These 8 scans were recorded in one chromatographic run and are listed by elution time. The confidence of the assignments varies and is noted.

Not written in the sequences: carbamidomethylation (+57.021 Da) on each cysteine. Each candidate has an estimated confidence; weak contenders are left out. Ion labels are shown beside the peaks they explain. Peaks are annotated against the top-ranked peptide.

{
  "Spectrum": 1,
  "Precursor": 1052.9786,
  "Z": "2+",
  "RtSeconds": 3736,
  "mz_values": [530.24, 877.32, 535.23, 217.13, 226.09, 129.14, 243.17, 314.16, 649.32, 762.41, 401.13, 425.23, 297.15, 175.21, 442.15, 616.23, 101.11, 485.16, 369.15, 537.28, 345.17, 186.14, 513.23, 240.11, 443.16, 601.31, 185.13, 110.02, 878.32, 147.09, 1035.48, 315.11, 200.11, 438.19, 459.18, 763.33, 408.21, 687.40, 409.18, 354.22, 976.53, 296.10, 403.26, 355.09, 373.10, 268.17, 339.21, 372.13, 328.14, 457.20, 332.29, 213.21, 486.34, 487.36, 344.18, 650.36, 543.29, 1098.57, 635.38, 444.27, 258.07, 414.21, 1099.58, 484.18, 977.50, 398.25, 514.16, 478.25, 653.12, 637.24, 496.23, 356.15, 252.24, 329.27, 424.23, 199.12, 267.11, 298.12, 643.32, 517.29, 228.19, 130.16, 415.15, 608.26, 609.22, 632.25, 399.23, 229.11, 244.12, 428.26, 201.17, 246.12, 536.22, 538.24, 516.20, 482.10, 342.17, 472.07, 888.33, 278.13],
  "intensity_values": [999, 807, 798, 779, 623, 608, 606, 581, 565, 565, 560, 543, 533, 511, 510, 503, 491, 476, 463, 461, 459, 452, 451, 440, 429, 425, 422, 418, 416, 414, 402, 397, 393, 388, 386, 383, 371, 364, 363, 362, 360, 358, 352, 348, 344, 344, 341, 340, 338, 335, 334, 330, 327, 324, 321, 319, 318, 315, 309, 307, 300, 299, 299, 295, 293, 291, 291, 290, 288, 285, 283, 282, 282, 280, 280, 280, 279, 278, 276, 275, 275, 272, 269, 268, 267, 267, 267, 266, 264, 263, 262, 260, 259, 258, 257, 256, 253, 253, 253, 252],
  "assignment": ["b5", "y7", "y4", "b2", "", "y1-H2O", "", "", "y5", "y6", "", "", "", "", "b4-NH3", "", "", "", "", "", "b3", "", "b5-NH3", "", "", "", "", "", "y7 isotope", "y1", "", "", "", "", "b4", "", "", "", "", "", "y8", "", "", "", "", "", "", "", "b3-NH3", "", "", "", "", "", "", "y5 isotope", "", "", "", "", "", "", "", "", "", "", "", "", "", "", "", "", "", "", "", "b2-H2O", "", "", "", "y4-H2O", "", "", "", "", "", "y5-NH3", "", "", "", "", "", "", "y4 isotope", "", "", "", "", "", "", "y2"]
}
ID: SEQNAQGADEVVDLNNE[Methyl]MK
ID confidence: 90%
Modifications: methylation on E17
Intensity explained: 27%

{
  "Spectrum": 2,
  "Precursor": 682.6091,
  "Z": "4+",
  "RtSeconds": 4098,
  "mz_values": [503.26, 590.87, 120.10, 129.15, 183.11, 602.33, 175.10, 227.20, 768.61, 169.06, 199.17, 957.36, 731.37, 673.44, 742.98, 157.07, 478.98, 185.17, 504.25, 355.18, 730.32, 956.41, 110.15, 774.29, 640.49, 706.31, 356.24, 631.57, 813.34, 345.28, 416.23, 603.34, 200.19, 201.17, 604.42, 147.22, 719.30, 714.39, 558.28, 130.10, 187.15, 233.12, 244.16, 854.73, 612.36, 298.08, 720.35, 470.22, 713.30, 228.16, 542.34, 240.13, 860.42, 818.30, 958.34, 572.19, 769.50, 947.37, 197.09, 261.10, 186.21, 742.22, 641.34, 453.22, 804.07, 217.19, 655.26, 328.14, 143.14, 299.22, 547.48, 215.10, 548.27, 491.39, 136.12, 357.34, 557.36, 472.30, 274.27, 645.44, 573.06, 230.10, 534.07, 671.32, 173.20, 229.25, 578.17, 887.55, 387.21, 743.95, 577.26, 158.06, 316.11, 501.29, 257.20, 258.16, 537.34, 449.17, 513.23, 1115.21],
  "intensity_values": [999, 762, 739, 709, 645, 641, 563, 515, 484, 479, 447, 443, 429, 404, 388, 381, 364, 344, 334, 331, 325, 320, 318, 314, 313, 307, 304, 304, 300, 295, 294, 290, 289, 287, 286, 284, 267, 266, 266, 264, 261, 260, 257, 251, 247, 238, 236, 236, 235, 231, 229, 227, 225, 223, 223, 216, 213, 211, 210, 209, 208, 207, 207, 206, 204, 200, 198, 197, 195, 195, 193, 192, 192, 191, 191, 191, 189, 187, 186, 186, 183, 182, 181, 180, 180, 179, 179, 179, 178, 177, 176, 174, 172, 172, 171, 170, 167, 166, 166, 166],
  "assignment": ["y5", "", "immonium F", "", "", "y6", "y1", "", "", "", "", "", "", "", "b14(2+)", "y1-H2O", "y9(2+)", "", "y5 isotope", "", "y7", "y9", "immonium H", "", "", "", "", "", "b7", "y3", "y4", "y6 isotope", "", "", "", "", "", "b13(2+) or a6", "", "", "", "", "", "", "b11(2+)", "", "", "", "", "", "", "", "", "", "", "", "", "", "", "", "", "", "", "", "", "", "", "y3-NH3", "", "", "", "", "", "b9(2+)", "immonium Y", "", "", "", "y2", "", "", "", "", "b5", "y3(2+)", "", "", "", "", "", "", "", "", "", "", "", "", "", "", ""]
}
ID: LKEYHAAPALQ[Deamidated]GFGISSPEQVSAAVR
ID confidence: 45%
Other candidates: LKEYHAAPALQGFGISSPEQ[Deamidated]VSAAVR (confidence 45%)

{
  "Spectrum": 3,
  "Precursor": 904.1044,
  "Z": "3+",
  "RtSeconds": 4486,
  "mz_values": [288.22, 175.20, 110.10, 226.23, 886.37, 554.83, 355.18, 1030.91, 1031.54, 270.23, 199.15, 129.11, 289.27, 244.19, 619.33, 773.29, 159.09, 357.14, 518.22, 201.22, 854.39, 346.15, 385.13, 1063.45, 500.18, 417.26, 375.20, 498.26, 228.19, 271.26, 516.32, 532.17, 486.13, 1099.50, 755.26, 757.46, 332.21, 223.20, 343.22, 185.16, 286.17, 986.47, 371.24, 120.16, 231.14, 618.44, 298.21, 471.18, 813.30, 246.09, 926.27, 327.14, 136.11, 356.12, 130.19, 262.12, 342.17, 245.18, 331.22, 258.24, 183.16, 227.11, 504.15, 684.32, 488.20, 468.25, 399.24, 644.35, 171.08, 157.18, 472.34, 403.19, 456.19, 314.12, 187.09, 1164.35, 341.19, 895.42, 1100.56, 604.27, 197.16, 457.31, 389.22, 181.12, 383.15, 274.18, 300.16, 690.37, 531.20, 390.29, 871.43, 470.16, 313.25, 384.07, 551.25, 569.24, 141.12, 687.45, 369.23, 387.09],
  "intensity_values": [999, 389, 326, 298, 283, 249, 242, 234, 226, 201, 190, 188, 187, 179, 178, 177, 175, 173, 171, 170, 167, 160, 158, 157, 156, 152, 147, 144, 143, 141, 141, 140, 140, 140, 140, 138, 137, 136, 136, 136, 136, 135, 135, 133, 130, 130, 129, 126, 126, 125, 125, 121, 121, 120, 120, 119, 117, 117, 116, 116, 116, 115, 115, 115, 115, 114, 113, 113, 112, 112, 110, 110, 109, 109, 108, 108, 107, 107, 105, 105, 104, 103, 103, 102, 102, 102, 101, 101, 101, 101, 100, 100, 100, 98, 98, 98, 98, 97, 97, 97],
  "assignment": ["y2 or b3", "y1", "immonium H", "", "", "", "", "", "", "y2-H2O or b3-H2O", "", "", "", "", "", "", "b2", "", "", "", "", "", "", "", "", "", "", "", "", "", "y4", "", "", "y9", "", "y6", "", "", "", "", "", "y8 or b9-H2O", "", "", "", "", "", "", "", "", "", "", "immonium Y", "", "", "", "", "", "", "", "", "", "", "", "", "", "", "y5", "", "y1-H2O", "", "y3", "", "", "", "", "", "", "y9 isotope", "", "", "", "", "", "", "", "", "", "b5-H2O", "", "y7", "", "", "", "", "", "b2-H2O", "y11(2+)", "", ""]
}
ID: ASENM[Oxidation]TPQEYIGHHLN[Deamidated]NLQLDLR
ID confidence: 80%
Other candidates: ASENM[Oxidation]TPQEYIGHHLNN[Deamidated]LQLDLR (confidence 15%)

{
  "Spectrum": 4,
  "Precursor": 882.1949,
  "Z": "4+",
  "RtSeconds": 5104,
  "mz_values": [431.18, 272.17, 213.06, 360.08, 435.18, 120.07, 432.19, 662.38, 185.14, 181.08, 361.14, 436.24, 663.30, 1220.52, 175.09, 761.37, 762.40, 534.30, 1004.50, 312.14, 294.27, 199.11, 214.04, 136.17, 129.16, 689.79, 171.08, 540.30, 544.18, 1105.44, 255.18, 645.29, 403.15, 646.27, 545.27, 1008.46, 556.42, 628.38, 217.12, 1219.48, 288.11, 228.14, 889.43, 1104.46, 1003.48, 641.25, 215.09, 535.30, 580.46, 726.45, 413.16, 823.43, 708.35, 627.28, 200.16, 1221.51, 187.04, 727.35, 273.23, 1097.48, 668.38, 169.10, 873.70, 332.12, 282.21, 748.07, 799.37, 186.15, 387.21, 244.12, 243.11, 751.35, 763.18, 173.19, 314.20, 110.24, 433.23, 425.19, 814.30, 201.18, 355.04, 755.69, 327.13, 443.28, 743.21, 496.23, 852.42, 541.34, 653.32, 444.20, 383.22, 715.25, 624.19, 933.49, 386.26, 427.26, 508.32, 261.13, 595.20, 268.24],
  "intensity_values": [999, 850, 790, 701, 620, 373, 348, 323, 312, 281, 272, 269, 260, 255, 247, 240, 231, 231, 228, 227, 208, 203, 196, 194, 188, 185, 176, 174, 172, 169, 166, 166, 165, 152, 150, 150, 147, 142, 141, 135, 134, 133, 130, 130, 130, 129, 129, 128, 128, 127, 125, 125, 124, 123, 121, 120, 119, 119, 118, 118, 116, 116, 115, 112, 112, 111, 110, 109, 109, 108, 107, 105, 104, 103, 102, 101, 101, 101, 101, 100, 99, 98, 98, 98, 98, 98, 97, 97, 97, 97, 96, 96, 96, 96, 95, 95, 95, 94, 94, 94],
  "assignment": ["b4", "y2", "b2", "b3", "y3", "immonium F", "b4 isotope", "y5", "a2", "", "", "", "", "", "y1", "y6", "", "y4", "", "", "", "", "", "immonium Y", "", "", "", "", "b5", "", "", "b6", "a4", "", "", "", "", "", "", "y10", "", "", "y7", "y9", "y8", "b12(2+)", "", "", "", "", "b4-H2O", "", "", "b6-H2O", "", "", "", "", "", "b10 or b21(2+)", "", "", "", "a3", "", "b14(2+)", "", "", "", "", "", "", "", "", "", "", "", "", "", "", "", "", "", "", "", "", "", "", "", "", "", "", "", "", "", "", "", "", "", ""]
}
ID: [Delta:H(2)C(2)]-ADFAITVEHSPSNVTDATPTLLDTNQVQVYPR
ID confidence: 90%
Modifications: an acetaldehyde adduct on the N-terminus
Intensity explained: 44%
Protein: Uncharacterized protein (SPN3US_0022, G5DEB5)
Residues: 232-263

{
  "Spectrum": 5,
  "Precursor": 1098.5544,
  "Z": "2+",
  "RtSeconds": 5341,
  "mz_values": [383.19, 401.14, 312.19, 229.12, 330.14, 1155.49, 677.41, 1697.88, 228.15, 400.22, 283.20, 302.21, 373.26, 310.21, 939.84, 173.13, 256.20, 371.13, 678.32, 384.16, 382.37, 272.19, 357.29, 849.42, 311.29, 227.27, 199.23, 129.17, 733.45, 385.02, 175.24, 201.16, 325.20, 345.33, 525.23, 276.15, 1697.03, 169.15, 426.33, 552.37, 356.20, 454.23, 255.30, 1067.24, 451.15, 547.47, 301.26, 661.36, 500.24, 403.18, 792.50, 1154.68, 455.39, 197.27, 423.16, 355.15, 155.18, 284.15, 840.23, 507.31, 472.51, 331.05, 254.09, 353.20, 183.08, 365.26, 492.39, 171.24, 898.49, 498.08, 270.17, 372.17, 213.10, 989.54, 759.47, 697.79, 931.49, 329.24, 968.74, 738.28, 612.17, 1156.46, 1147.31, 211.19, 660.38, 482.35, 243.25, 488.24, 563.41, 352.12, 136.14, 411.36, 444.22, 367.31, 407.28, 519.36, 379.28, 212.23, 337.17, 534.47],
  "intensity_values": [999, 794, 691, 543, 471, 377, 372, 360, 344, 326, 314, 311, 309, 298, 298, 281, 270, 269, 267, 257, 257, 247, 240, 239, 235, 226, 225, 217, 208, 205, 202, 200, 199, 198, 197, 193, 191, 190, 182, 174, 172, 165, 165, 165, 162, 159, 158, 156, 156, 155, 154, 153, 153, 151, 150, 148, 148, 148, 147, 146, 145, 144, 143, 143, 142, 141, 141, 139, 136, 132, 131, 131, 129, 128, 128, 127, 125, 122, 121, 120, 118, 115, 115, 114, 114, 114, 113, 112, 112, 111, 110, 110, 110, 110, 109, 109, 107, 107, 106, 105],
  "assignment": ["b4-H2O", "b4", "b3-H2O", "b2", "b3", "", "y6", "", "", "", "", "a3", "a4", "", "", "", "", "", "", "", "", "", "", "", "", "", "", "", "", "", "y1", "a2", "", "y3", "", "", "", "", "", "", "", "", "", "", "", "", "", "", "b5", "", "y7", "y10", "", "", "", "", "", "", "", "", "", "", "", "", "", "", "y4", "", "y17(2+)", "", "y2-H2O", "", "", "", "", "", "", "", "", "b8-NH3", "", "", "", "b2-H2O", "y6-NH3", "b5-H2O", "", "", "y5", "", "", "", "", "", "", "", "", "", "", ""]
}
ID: VQ[Deamidated]TAVPGTSTVSQFDNAFGIR
ID confidence: 85%
Other candidates: VQTAVPGTSTVSQ[Deamidated]FDNAFGIR (confidence 5%)
Modifications: deamidation on Q2
Intensity explained: 32%
Protein: Uncharacterized protein (SPN3US_0022, G5DEB5)
Residues: 34-54

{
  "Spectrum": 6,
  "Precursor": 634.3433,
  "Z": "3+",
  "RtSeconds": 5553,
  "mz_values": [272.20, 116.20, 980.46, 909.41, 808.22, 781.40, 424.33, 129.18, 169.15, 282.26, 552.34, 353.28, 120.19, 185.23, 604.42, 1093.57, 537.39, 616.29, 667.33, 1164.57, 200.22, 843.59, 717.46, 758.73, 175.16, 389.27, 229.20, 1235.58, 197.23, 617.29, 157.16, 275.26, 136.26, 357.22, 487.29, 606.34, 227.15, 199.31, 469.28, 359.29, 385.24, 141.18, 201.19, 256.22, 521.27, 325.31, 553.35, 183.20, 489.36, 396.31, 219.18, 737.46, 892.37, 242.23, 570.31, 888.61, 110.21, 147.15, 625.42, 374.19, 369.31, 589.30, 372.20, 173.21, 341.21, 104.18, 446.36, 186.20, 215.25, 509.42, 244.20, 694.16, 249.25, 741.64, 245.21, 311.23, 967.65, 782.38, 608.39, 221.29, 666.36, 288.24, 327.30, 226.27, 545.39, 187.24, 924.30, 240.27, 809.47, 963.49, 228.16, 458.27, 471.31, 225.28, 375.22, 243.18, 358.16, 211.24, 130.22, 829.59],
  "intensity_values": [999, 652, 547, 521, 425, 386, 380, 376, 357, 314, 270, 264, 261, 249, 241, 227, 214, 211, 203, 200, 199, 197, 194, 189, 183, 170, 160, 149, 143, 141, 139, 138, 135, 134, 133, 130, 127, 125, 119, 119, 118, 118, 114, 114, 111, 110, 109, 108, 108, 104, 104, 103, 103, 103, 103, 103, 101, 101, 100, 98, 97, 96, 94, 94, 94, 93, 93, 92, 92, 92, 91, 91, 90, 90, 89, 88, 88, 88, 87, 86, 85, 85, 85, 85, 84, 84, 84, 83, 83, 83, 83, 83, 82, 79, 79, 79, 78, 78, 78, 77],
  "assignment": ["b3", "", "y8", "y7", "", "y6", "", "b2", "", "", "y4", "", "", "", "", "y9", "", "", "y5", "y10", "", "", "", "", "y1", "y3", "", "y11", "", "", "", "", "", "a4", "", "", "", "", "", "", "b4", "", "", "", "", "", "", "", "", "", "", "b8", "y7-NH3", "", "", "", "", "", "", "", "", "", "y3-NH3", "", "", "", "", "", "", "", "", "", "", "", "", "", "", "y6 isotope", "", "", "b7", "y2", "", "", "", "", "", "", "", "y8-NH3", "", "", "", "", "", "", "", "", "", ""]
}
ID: GAE[Methyl]IPALAALAQNDYTIR
ID confidence: 90%
Modifications: methylation on E3
Intensity explained: 32%
Protein: Putative major capsid protein (SPN3US_0075, G5DEG8)
Residues: 358-375

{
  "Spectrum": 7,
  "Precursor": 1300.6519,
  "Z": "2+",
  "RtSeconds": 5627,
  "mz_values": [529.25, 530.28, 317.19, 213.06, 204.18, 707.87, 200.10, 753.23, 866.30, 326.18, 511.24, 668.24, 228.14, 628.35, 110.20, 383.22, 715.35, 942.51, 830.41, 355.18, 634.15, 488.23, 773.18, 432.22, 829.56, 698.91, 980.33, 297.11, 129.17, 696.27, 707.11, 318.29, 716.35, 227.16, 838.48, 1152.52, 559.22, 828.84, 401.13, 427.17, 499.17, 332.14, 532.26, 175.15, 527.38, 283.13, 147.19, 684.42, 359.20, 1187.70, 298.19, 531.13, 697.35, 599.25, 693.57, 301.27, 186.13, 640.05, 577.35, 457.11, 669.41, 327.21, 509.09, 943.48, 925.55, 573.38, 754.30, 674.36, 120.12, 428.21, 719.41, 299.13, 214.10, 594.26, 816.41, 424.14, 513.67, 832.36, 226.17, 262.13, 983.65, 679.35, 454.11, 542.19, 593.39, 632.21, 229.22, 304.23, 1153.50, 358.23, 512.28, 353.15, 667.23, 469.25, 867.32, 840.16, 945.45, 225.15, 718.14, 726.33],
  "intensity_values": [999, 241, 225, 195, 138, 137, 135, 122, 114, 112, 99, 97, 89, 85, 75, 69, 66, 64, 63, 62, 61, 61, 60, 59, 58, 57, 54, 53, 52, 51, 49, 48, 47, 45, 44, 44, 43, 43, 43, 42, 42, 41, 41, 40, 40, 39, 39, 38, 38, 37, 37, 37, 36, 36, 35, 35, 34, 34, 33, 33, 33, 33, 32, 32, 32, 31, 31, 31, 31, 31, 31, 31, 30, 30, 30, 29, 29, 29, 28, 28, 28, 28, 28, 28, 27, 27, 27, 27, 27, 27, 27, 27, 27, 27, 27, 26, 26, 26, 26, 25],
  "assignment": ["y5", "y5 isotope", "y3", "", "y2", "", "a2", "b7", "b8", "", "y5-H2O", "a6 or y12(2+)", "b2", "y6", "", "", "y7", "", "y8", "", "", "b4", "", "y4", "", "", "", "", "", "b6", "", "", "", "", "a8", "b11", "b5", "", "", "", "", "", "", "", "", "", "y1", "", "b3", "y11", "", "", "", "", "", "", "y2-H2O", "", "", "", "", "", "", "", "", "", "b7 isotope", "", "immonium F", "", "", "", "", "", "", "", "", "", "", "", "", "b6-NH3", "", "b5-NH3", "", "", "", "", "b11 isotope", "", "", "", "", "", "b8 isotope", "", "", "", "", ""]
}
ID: NIMEAHGLTNANFMIIN[Deamidated]SVPDLGK
ID confidence: 45%
Other candidates: NIMEAHGLTNAN[Deamidated]FMIINSVPDLGK (confidence 20%); NIMEAHGLTN[Deamidated]ANFMIINSVPDLGK (confidence 20%); something unlisted (confidence 15%)
Protein: Uncharacterized protein (SPN3US_0022, G5DEB5)
Residues: 150-173

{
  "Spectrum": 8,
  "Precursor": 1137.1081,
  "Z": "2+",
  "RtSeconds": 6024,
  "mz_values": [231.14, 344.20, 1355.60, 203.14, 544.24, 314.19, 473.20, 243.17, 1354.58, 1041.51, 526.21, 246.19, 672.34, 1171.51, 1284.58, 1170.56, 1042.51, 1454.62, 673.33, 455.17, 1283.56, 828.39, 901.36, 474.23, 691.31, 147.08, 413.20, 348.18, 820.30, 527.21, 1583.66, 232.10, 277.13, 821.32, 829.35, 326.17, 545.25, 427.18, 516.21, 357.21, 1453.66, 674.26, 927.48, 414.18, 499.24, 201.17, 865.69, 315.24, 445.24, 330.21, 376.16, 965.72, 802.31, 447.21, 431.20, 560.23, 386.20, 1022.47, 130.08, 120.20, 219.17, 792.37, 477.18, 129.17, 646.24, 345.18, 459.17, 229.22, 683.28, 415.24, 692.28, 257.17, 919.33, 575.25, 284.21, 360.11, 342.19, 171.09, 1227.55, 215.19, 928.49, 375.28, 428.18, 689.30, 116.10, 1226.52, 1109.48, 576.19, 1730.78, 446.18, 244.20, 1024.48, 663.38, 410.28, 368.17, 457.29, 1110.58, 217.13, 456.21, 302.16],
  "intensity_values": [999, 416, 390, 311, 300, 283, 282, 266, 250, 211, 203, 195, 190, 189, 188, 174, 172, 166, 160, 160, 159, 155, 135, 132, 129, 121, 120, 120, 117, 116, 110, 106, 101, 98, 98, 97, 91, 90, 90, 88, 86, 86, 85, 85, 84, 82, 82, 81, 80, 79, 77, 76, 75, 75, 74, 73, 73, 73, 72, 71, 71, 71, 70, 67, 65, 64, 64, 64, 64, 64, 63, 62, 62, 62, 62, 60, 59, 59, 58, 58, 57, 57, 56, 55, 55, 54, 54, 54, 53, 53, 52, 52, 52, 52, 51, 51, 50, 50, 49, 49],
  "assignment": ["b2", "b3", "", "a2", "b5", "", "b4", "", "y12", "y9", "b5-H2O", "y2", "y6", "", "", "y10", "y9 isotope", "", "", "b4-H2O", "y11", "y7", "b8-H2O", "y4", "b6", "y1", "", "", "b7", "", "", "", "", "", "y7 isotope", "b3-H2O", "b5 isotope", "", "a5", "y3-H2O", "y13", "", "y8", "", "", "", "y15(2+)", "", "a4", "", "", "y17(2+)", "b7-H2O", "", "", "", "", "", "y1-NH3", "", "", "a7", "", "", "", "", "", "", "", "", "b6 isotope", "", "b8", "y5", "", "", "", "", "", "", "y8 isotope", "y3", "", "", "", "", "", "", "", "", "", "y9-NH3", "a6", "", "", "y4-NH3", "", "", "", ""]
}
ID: SE[Methyl]LEAFEVALENVRPTVEVK
ID confidence: 85%
Other candidates: something unlisted (confidence 15%)
Modifications: methylation on E2
Intensity explained: 54%

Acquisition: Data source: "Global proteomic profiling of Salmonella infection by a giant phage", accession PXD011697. In terms of species, the sample is from Salmonella phage SPN3US. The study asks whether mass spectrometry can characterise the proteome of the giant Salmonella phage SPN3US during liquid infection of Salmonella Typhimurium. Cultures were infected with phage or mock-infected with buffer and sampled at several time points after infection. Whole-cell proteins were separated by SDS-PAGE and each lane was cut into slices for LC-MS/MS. Recorded for this sample: material: cells; medium: M9CA medium with glucose. Proteolytic enzyme: trypsin. MS/MS acquired on Orbitrap Fusion Lumos. Low-resolution MS/MS; allow 0.5 m/z on fragment masses.